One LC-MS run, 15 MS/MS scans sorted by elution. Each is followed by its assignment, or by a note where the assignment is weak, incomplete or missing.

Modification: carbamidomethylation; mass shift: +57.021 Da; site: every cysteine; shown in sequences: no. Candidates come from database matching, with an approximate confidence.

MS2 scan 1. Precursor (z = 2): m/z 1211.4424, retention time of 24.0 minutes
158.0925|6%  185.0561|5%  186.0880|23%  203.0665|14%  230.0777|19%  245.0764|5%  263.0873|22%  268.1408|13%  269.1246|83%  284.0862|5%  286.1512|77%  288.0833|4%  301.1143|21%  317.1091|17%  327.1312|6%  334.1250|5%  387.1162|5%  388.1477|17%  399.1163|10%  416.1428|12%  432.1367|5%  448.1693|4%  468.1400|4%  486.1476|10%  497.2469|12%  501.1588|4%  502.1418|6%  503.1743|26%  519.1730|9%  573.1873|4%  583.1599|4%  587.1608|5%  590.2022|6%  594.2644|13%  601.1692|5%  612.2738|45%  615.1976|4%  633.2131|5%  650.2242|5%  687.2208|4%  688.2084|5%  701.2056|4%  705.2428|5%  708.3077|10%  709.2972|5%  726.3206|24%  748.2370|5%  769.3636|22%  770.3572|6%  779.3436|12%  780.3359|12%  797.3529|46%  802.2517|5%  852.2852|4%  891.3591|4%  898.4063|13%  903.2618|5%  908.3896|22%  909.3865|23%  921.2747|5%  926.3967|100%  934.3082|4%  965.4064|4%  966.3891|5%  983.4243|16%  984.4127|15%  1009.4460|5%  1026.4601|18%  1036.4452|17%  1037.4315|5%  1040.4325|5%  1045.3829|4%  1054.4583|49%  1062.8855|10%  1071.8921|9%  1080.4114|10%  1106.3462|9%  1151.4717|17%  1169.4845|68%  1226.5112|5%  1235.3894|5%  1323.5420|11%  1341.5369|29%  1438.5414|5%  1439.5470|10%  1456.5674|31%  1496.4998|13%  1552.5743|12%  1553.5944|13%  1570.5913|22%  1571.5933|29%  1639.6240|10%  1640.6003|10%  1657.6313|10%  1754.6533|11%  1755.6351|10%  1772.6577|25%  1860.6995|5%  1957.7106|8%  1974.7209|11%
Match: ERPNDNAEGADGDDNSDSDNADE
P(correct): 99%
Molecular formula: C89H132N30O50
Calculated monoisotopic mass: 2420.8709 Da
Bonds covered: 18 of 22
Protein: Small ribosomal subunit protein bS6 (rpsF, Q9HUM9)
Annotated peaks:
| m/z | ion |
|---|---|
| 926.3967 | b_8 |
| 269.1246 | b_2-NH3 |
| 286.1512 | b_2 |
| 1169.4845 | b_11 |
| 1054.4583 | b_10 |
| 797.3529 | b_7 |
| 612.2738 | b_5 |
| 1456.5674 | b_14 |
| 1341.5369 | b_13 |
| 1571.5933 | b_15 13C |
| 1772.6577 | b_17 |
| 726.3206 | b_6 |
| 186.0880 | internal NA |
| 909.3865 | b_8-H2O 13C |
| 769.3636 | a_7 |
| 263.0873 | y_2 |
| 908.3896 | b_8-H2O |
| 1570.5913 | b_15 |
| 301.1143 | internal DNA |
| 230.0777 | internal ND |
| 1026.4601 | a_10 |
| 1036.4452 | b_10-H2O |
| 317.1091 | internal DNS |
| 1151.4717 | b_11-H2O |
| 388.1477 | internal SDNA |
| 983.4243 | b_9 |
| 203.0665 | internal SD |
| 594.2644 | b_5-H2O |
| 898.4063 | a_8 |
| 1496.4998 | y_15 |
| 268.1408 | b_2-H2O |
| 1553.5944 | b_15-NH3 |
| 497.2469 | b_4 |
| 779.3436 | b_7-H2O |
| 416.1428 | internal DNAD |
| 1552.5743 | b_15-H2O |
| 780.3359 | b_7-NH3 |
| 1974.7209 | b_19 |
| 1754.6533 | b_17-H2O |
| 1639.6240 | b_16-H2O |
| 1657.6313 | b_16 |
| 1080.4114 | b_21^2 |
| 1439.5470 | b_14-NH3 |
| 1640.6003 | b_16-NH3 |
| 708.3077 | b_6-H2O |
| 1755.6351 | b_17-NH3 |
| 1071.8921 | b_21-NH3^2 |
| 1957.7106 | b_19-NH3 |
| 158.0925 | internal NA-CO |
| 327.1312 | internal PND |
| 185.0561 | internal SD-H2O |
| 1438.5414 | b_14-H2O |
| 245.0764 | y_2-H2O |
| 966.3891 | b_9-NH3 |
| 1037.4315 | b_10-NH3 |
| 709.2972 | b_6-NH3 |
| 432.1367 | internal DDNS |
| 334.1250 | y_3 |
| 1235.3894 | y_12-H2O |
| 1226.5112 | b_12 |
| 650.2242 | y_6 |
| 748.2370 | y_7-NH3 |
| 448.1693 | y_4 |
| 852.2852 | y_8 |
| 288.0833 | internal DGD |
| 965.4064 | b_9-H2O |

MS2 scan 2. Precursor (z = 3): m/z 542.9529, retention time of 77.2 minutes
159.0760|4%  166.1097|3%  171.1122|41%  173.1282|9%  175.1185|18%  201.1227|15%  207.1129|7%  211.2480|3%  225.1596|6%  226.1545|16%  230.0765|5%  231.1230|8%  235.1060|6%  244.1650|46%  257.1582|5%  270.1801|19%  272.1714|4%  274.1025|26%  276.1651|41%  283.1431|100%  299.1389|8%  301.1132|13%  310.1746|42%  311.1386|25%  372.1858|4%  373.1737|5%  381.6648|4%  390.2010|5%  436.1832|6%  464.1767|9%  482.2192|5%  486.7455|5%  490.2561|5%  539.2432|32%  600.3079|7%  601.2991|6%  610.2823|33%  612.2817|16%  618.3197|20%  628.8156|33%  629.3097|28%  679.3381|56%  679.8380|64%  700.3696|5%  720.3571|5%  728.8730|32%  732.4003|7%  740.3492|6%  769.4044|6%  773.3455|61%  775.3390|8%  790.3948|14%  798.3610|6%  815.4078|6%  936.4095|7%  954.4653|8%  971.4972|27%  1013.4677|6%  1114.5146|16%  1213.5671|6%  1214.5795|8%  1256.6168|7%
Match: GIVTGDLGVDREGNPK
P(correct): 99%
Molecular formula: C68H115N21O25
Calculated monoisotopic mass: 1625.8373 Da
Bonds covered: 8 of 15
Protein: Electron transfer flavoprotein-ubiquinone oxidoreductase (PA2953, Q9HZP5)
Annotated peaks:
| m/z | ion |
|---|---|
| 679.8380 | y_13^2 13C |
| 679.3381 | y_13^2 |
| 244.1650 | y_2 |
| 171.1122 | b_2 |
| 628.8156 | y_12^2 |
| 728.8730 | y_14^2 |
| 971.4972 | y_9 |
| 274.1025 | internal TGD |
| 270.1801 | b_3 |
| 226.1545 | y_2-H2O |
| 301.1132 | internal EGN |
| 954.4653 | y_9-NH3 |
| 600.3079 | y_11^2 |
| 1256.6168 | y_12 |
| 798.3610 | y_7-NH3 |
| 815.4078 | y_7 |
| 700.3696 | y_6 |
| 720.3571 | y_14-NH3^2 |
| 373.1737 | internal VTGD |
Another precursor seems to contribute: FYYAGGDYK/2 at m/z 542.24, with y_2 310.1746, b_2 311.1386, y_5 539.2432, y_6 610.2823, y_7 773.3455, y_8 936.4095

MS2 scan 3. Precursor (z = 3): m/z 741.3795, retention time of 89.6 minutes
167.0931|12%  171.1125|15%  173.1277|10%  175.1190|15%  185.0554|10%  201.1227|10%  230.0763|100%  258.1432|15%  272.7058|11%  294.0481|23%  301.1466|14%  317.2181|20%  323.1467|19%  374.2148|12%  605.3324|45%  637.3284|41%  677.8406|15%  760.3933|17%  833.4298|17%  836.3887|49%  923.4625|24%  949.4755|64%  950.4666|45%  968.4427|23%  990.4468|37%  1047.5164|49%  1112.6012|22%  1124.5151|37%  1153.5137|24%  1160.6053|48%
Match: AQVVGHDEIPPGVVTM[+15.9949]NSTVR
P(correct): 60%
Annotated peaks:
| m/z | ion |
|---|---|
| 949.4755 | b_9 |
| 836.3887 | b_8 |
| 605.3324 | y_12-CH4SO^2 |
| 637.3284 | y_12^2 |
| 923.4625 | y_8 |
| 1112.6012 | y_11-CH4SO |
| 760.3933 | y_7-CH4SO |
| 175.1190 | y_1 |

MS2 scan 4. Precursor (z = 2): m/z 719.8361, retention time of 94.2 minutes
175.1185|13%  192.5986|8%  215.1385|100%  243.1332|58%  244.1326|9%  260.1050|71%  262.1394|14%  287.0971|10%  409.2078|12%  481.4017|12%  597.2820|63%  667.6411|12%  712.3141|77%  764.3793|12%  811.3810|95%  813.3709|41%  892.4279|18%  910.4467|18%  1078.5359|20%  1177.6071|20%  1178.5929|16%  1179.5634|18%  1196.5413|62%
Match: LEDGNVVDSTFDK
P(correct): 99%
Molecular formula: C61H95N15O25
Calculated monoisotopic mass: 1437.6624 Da
Bonds covered: 7 of 12
Protein: Peptidyl-prolyl cis-trans isomerase (PA4558, Q9HVM6)
Annotated peaks:
| m/z | ion |
|---|---|
| 215.1385 | a_2 |
| 811.3810 | y_7 |
| 712.3141 | y_6 |
| 597.2820 | y_5 |
| 1196.5413 | y_11 |
| 243.1332 | b_2 |
| 910.4467 | y_8 |
| 262.1394 | y_2 |
| 409.2078 | y_3 |
| 287.0971 | internal DGN |

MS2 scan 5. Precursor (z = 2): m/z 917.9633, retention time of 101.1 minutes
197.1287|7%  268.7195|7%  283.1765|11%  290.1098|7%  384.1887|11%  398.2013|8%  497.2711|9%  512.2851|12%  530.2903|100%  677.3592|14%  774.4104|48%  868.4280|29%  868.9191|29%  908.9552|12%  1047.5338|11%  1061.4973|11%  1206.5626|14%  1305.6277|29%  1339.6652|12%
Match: VPGKDYQCLPFPGTQK
P(correct): 90%
Molecular formula: C83H127N21O24S
Calculated monoisotopic mass: 1833.9084 Da
Bonds covered: 7 of 15
Protein: Probable sugar-binding periplasmic protein (PA3190, Q9HZ48)
Annotated peaks:
| m/z | ion |
|---|---|
| 530.2903 | y_5 |
| 774.4104 | y_7 |
| 868.4280 | y_15^2 |
| 1305.6277 | b_11 |
| 677.3592 | y_6 |
| 512.2851 | y_5-H2O |
| 908.9552 | parent-H2O^2 |
| 283.1765 | internal PGK |
| 384.1887 | internal PGTQ |
| 1061.4973 | b_9 |
| 1047.5338 | y_9 |
| 497.2711 | b_5 |
| 398.2013 | internal PGKD |
| 197.1287 | b_2 |

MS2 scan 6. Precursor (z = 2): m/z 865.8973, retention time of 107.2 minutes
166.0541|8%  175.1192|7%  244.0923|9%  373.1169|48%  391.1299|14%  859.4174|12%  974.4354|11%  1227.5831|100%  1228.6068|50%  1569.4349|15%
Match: ENM[+15.9949]LPGVDTPEDLER
P(correct): 90%
Molecular formula: C71H115N19O29S
Calculated monoisotopic mass: 1729.7829 Da
Bonds covered: 6 of 14
Protein: 3-deoxy-manno-octulosonate cytidylyltransferase (kdsB, Q9HZM5)
Annotated peaks:
| m/z | ion |
|---|---|
| 1227.5831 | y_11 |
| 373.1169 | b_3-H2O |
| 391.1299 | b_3 |
| 859.4174 | y_7 |
| 974.4354 | y_8 |
| 244.0923 | b_2 |
| 175.1192 | y_1 |

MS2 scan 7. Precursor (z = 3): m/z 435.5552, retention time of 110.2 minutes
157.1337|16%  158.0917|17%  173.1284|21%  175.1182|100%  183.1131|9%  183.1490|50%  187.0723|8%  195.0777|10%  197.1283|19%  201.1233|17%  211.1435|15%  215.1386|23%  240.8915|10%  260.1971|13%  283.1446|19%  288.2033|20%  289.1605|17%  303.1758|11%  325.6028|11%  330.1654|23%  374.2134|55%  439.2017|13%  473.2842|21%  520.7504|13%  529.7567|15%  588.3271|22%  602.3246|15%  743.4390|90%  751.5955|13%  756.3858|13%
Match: TVELMEEVAQR
P(correct): 99%
Molecular formula: C54H93N15O20S
Calculated monoisotopic mass: 1303.6442 Da
Bonds covered: 7 of 10
Protein: Isoleucine--tRNA ligase (ileS, Q9HVM4)
Annotated peaks:
| m/z | ion |
|---|---|
| 175.1182 | y_1 |
| 374.2134 | y_3 |
| 330.1654 | b_3 |
| 473.2842 | y_4 |
| 173.1284 | a_2 |
| 201.1233 | b_2 |
| 158.0917 | y_1-NH3 |
| 602.3246 | y_5 |
| 303.1758 | y_2 |
| 183.1131 | b_2-H2O |

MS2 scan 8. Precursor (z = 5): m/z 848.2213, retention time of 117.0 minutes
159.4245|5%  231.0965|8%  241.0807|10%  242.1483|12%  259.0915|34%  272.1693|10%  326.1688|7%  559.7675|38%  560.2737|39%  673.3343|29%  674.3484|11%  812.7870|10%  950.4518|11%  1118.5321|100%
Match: EEIQAISQKPVALQVASAPHGSSEDSTSASLPANYPYHTR
P(correct): 60%
Annotated peaks:
| m/z | ion |
|---|---|
| 1118.5321 | y_9 |
| 560.2737 | y_9^2 13C |
| 559.7675 | y_9^2 |
| 259.0915 | b_2 |
| 673.3343 | y_5 |
| 242.1483 | internal IQ |
| 950.4518 | y_7 |
| 241.0807 | b_2-H2O |
| 231.0965 | a_2 |

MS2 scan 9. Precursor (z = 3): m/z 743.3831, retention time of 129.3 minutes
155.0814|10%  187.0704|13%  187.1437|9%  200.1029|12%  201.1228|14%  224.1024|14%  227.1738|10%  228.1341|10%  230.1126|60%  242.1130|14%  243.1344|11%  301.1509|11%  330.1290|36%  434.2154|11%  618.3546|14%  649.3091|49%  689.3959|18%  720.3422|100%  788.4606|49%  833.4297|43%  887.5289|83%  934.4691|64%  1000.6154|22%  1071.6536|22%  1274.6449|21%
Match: EAEIIAQAGAPGSVTIATNMAGR
P(correct): 90%
Molecular formula: C93H158N28O33S
Calculated monoisotopic mass: 2227.1267 Da
Bonds covered: 7 of 22
Protein: Protein translocase subunit SecA (secA, Q9LCT3)
Annotated peaks:
| m/z | ion |
|---|---|
| 720.3422 | y_7 |
| 934.4691 | y_9 |
| 649.3091 | y_6 |
| 833.4297 | y_8 |
| 330.1290 | b_3 |
| 1274.6449 | y_13 |
| 242.1130 | internal PGS |
| 224.1024 | internal PGS-H2O |
| 201.1228 | internal VT |
| 200.1029 | internal AQ |
| 434.2154 | y_4 |
| 243.1344 | internal EI |
| 227.1738 | internal II |
| 155.0814 | internal PG |

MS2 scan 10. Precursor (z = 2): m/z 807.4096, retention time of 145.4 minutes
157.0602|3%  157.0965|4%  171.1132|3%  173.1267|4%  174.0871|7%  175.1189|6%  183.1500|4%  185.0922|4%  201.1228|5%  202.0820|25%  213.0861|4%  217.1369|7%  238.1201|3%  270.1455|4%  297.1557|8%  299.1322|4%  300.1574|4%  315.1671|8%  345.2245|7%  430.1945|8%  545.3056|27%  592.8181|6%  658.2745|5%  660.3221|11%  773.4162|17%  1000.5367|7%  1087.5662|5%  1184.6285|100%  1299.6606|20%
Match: NSLDPSNILDAEGIR
P(correct): 99%
Molecular formula: C67H112N20O26
Calculated monoisotopic mass: 1612.8057 Da
Bonds covered: 9 of 14
Protein: Flotillin family protein (PA3729, Q9HXR3)
Annotated peaks:
| m/z | ion |
|---|---|
| 1184.6285 | y_11 |
| 545.3056 | y_5 |
| 202.0820 | b_2 |
| 1299.6606 | y_12 |
| 773.4162 | y_7 |
| 430.1945 | b_4 |
| 297.1557 | b_3-H2O |
| 315.1671 | b_3 |
| 1000.5367 | y_9 |
| 345.2245 | y_3 |
| 174.0871 | a_2 |
| 175.1189 | y_1 |
| 592.8181 | y_11^2 |
| 1087.5662 | y_10 |
| 201.1228 | internal SL |
| 185.0922 | internal PS |
| 173.1267 | internal SL-CO |
| 300.1574 | internal LDA |
| 213.0861 | internal DP |
| 157.0965 | internal PS-CO |
| 171.1132 | internal GI |

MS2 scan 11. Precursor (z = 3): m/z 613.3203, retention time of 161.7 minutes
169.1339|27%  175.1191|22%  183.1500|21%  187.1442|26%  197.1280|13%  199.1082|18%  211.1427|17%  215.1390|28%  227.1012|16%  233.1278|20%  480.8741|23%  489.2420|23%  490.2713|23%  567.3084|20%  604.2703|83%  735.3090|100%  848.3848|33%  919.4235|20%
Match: AGVPVPLVDAAIMDEQGR
P(correct): 90%
Molecular formula: C79H132N22O26S
Calculated monoisotopic mass: 1836.9404 Da
Bonds covered: 6 of 17
Protein: Probable medium-chain acyl-CoA ligase (PA3924, Q9HX89)
Annotated peaks:
| m/z | ion |
|---|---|
| 735.3090 | y_6 |
| 604.2703 | y_5 |
| 848.3848 | y_7 |
| 169.1339 | internal VP-CO |
| 489.2420 | y_4 |
| 175.1191 | y_1 |
| 183.1500 | internal PL-CO |
| 919.4235 | y_8 |
| 211.1427 | internal PL |
| 197.1280 | internal VP |

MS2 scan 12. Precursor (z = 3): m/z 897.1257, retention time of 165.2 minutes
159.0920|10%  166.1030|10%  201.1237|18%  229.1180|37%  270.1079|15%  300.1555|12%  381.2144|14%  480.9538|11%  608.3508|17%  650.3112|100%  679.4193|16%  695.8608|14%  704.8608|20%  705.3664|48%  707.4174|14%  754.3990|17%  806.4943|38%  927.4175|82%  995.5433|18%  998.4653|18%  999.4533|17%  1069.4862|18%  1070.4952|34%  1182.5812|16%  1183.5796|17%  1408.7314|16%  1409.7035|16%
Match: VEATWDPRPTVGVVLAAGGYPGDYAK
P(correct): 90%
Molecular formula: C123H185N31O37
Calculated monoisotopic mass: 2688.3548 Da
Bonds covered: 9 of 25
Protein: Phosphoribosylamine--glycine ligase (purD, Q9HUV8)
Annotated peaks:
| m/z | ion |
|---|---|
| 650.3112 | y_6 |
| 927.4175 | y_9 |
| 229.1180 | b_2 |
| 704.8608 | b_13^2 |
| 1069.4862 | y_11 |
| 201.1237 | a_2 |
| 998.4653 | y_10 |
| 1183.5796 | y_12 13C |
| 754.3990 | b_14^2 |
| 608.3508 | internal PRPTVG |
| 1408.7314 | b_13 |
| 1182.5812 | y_12 |
| 270.1079 | internal PGD |
| 695.8608 | b_13-H2O^2 |
| 381.2144 | y_3 |
| 300.1555 | b_3 |
| 159.0920 | immonium W |

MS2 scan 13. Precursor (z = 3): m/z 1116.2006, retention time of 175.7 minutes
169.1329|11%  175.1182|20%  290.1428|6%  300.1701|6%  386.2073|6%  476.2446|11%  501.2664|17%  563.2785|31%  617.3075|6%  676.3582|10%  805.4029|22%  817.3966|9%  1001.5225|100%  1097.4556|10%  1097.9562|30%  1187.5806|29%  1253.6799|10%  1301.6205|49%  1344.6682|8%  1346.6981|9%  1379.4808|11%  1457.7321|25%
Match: IWNAANFVIENTDGQDTGVNGEPVELSSVDR
P(correct): 90%
Molecular formula: C143H220N40O53
Calculated monoisotopic mass: 3345.5749 Da
Bonds covered: 12 of 30
Protein: Valine--tRNA ligase (valS, Q9HXH0)
Annotated peaks:
| m/z | ion |
|---|---|
| 1001.5225 | y_9 |
| 1301.6205 | y_12 |
| 563.2785 | y_5 |
| 1187.5806 | y_11 |
| 1457.7321 | y_14 |
| 805.4029 | y_7 |
| 175.1182 | y_1 |
| 501.2664 | y_9^2 |
| 476.2446 | y_4 |
| 676.3582 | y_6 |
| 817.3966 | b_7 |
| 300.1701 | b_2 |
| 290.1428 | y_2 |

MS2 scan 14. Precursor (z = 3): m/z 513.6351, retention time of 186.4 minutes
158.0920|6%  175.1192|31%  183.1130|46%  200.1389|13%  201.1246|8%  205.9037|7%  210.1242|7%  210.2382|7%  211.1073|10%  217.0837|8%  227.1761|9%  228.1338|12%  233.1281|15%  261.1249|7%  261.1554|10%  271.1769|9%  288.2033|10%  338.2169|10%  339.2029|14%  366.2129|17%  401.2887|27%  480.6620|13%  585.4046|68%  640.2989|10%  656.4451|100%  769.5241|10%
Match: VQSAPASEIAALILR
P(correct): 99%
Molecular formula: C68H119N19O21
Calculated monoisotopic mass: 1537.8828 Da
Bonds covered: 7 of 14
Protein: Isocitrate dehydrogenase kinase/phosphatase (aceK, Q9I3W8)
Annotated peaks:
| m/z | ion |
|---|---|
| 656.4451 | y_6 |
| 585.4046 | y_5 |
| 175.1192 | y_1 |
| 401.2887 | y_3 |
| 200.1389 | a_2 |
| 228.1338 | b_2 |
| 211.1073 | b_2-NH3 |
| 288.2033 | y_2 |
| 769.5241 | y_7 |
| 271.1769 | y_2-NH3 |
| 227.1761 | internal LI |
| 217.0837 | internal SE |
| 210.1242 | b_2-H2O |
| 158.0920 | y_1-NH3 |

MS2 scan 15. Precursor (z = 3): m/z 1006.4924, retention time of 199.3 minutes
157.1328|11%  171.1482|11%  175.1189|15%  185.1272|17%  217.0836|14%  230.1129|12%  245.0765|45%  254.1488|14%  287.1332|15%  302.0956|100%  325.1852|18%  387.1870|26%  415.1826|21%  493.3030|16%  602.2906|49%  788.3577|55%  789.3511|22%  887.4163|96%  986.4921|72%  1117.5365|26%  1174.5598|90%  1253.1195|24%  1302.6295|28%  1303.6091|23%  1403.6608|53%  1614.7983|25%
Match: DEGLVGSDEPFKNLLTQGMVVADTYYR
P(correct): 90%
Molecular formula: C133H205N33O45S
Calculated monoisotopic mass: 3016.4488 Da
Bonds covered: 11 of 26
Protein: Leucine--tRNA ligase (leuS, Q9HX33)
Annotated peaks:
| m/z | ion |
|---|---|
| 302.0956 | b_3 |
| 887.4163 | y_7 |
| 1174.5598 | y_10 |
| 986.4921 | y_8 |
| 788.3577 | y_6 |
| 1403.6608 | y_12 |
| 602.2906 | y_4 |
| 245.0765 | b_2 |
| 387.1870 | a_4 |
| 1117.5365 | y_9 |
| 1614.7983 | b_15 |
| 415.1826 | b_4 |
| 287.1332 | internal TQG |
| 175.1189 | y_1 |
| 217.0836 | a_2 |
| 230.1129 | internal TQ |

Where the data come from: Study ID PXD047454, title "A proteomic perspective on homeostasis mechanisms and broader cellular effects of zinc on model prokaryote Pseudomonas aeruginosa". Species sampled: Pseudomonas aeruginosa PAO1. Recorded for this sample: material: cells; medium: M9 minimal medium; time: 16 h (mid-log phase). Enzyme: trypsin. The measurements were made on Q Exactive.